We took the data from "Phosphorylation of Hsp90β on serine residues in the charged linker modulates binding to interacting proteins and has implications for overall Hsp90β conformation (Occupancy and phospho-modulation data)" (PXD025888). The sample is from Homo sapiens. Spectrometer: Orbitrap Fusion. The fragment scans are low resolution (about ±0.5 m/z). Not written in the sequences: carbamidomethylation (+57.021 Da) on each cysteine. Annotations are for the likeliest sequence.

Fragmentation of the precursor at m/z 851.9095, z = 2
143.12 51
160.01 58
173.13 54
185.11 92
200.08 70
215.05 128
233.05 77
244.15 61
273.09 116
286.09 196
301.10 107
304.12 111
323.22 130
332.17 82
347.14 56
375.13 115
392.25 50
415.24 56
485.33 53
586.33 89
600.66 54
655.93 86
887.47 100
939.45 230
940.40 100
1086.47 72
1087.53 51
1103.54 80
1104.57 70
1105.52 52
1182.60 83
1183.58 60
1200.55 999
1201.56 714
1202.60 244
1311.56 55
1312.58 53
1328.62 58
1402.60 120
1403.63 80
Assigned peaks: {"y1": 185.11, "y3": 415.24, "y5": 586.33, "y8": 887.47, "y10": 1103.54, "y11": 1200.55, "y11(2+)": 600.66, "y12": 1328.62, "b2": 233.05, "b3": 304.12, "b4": 375.13, "y10-17": 1086.47, "y11-18": 1182.60, "y12-17": 1311.56, "y12-18(2+)": 655.93, "b2-18": 215.05, "b3-18": 286.09, "b5-18": 485.33, "b14-17": 1402.60, "a4": 347.14, "y10-17 isotope": 1087.53, "y10 isotope": 1104.57, "y11 isotope": 1201.56, "y12-17 isotope": 1312.58, "b14-17 isotope": 1403.63}
Putative IDs:
  MTAAQPSETTVGNMVR(+10) (near certain)
Mods: a heavy SILAC label on R16 | Molecular formula: C62[13C]6H117N17[15N]4O25S2 | Organism: Homo sapiens | Observed mass: 1701.804 Da | Residues the ladder does not order: M1-T2, S7-E8, T9-V11, G12-N13, M14-V15